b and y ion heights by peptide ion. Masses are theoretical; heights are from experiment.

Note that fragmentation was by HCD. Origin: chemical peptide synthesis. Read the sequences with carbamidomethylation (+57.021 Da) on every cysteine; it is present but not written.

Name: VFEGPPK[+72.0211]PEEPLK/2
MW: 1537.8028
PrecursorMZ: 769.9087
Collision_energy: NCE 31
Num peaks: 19
147.113 47 y1
247.144 29 b2
260.197 1 y2
357.250 100 y3
376.187 1 b3
433.208 8 b4
486.292 4 y4
505.282 12 y8++
530.261 2 b5
553.808 46 y9++
582.319 6 y10++
627.314 7 b6
712.388 31 y6
827.430 1 b7
912.504 2 y7
1009.556 24 y8
1106.609 17 y9
1163.631 19 y10
1292.673 12 y11

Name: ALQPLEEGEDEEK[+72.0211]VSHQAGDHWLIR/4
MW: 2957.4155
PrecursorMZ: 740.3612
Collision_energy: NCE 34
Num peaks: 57
175.119 58 y1
185.128 87 b2
242.147 19 y5+++
288.203 14 y2
294.187 18 y4++
313.187 47 b3
362.716 10 y5++
401.287 29 y3
410.240 4 b4
411.548 2 y10+++
420.230 2 y6++
440.558 3 y11+++
448.741 2 y7++
473.581 3 y12+++
484.259 5 y8++
523.324 2 b5
540.286 12 y13+++
548.288 7 y9++
583.301 3 y14+++
587.366 38 y4
616.818 34 y10++
626.315 4 y15+++
660.334 64 y11++
664.645 11 b17+++
664.657 11 y16+++
707.671 4 y17+++
709.868 51 y12++
724.425 100 y5
726.679 11 y18+++
769.693 4 y19+++
781.409 2 b7
791.359 8 b21+++
809.926 53 y13++
812.707 3 y20+++
839.452 8 y6
850.402 4 y21+++
874.447 37 y14++
882.753 52 y22+++
896.474 39 y7
938.969 35 y15++
967.511 72 y8
996.463 56 b17++
996.482 56 y16++
1061.003 12 y17++
1082.500 3 b10
1089.514 77 y18++
1095.569 57 y9
1154.035 64 y19++
1211.543 10 b11
1218.557 88 y20++
1232.628 27 y10
1275.099 34 y21++
1319.660 65 y11
1340.585 6 b12
1418.729 24 y12
1618.845 5 y13
1747.887 2 y14

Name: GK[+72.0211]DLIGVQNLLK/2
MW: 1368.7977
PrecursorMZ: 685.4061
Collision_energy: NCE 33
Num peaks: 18
147.113 8 y1
258.145 37 b2
260.197 6 y2
373.172 100 b3
373.281 5 y3
442.248 1 b8++
486.256 19 b4
487.324 11 y4
599.340 3 b5
615.382 14 y5
656.361 1 b6
714.451 9 y6
771.472 90 y7
884.556 44 y8
997.531 1 b9
997.640 18 y9
1110.615 1 b10
1112.667 38 y10

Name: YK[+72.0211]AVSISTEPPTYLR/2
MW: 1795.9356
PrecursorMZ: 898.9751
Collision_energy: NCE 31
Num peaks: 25
175.119 20 y1
288.203 4 y2
364.187 84 b2
435.224 87 b3
438.235 1 y7++
451.266 2 y3
532.275 1 y9++
534.292 17 b4
552.314 4 y4
621.324 8 b5
632.333 1 y11++
649.367 4 y5
717.385 2 y13++
734.408 1 b6
746.420 100 y6
875.462 7 y7
976.510 16 y8
1051.531 1 b9
1063.542 52 y9
1176.626 18 y10
1245.636 4 b11
1263.658 49 y11
1346.684 1 b12
1362.726 16 y12
1433.763 30 y13

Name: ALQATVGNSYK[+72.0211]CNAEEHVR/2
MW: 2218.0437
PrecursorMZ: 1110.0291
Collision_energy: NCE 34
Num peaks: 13
175.119 48 y1
185.128 44 b2
274.187 26 y2
313.187 100 b3
384.224 42 b4
411.246 65 y3
485.272 20 b5
540.289 55 y4
584.340 6 b6
669.331 35 y5
740.369 26 y6
854.411 45 y7
1635.718 52 y13

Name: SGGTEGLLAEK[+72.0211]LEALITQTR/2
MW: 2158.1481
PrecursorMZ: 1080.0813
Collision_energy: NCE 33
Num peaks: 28
145.061 2 b2
175.119 12 y1
202.082 3 b3
276.167 8 y2
303.130 4 b4
404.225 9 y3
432.173 3 b5
489.194 5 b6
505.273 34 y4
602.278 10 b7
618.357 23 y5
679.346 3 b13++
715.362 6 b8
731.441 18 y6
786.399 3 b9
802.478 36 y7
915.442 1 b10
931.521 41 y8
1044.605 48 y9
1115.558 2 b11
1228.642 1 b12
1244.721 48 y10
1373.763 57 y11
1444.801 100 y12
1557.885 53 y13
1670.969 7 y14
1727.990 14 y15
1857.033 2 y16

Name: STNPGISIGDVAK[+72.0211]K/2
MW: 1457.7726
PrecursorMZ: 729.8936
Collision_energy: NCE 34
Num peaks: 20
147.113 16 y1
189.087 10 b2
303.130 6 b3
347.229 28 y2
418.266 26 y3
457.204 7 b5
517.334 21 y4
570.288 5 b6
578.832 52 y11++
632.361 8 y5
635.854 2 y12++
686.378 1 y13++
689.383 62 y6
802.467 27 y7
889.499 100 y8
1002.583 21 y9
1059.604 27 y10
1112.558 4 b12
1156.657 70 y11
1270.700 4 y12

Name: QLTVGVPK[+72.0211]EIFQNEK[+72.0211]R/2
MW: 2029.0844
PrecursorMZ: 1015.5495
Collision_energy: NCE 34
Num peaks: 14
175.119 16 y1
242.150 12 b2
343.198 10 b3
375.235 8 y2
499.287 2 b5
618.321 3 y4
716.875 9 y10++
746.379 5 y5
893.448 9 y6
1006.532 12 y7
1135.574 9 y8
1432.743 100 y10
1531.812 6 y11
1588.833 19 y12